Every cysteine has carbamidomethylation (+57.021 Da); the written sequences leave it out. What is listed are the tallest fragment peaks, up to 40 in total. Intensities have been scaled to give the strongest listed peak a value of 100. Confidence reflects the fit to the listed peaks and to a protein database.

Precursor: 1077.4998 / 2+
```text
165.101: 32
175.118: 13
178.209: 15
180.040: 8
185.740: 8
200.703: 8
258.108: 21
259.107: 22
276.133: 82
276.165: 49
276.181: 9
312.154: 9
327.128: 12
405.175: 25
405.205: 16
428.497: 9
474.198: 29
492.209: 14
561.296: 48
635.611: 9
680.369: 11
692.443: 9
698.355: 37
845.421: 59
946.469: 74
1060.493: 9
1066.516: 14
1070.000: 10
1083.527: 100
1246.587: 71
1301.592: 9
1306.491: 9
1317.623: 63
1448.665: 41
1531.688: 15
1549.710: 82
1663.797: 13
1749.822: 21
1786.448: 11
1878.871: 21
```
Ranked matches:
#1 FQESITMAYHTFHGVETR, probability 0.99
Modified residues: none; Formula: C96H140N26O29S; Theoretical neutral mass: 2153.0000 Da; Matched intensity: 77%; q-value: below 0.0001; Protein match: UDP-glucuronate decarboxylase (Fjoh_1037, A5FL45); Protein positions: 152-169; Residues the ladder does not order: F1-Q2, G14-V15
Peaks accounted for:
175.118 y(1)
258.108 int(QE)
259.107 b(2)-NH3
276.133 b(2)
276.165 y(2)
405.175 b(3)
405.205 y(3)
474.198 b(4)-H2O
492.209 b(4)
561.296 y(5)
698.355 y(6)
845.421 y(7)
946.469 y(8)
1083.527 y(9)
1246.587 y(10)
1317.623 y(11)
1448.665 y(12)
1531.688 y(13)-H2O
1549.710 y(13)

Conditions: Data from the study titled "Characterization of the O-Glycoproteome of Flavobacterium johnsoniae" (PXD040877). The sample was prepared from Flavobacterium johnsoniae UW101. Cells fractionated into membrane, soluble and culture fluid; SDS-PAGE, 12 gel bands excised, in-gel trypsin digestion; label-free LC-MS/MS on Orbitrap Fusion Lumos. The sample: strain: UW101; material: soluble fraction; extract: SDS-PAGE gel bands, trypsin digest. Proteins were subjected to digestion with trypsin. The instrument used was Orbitrap Fusion Lumos.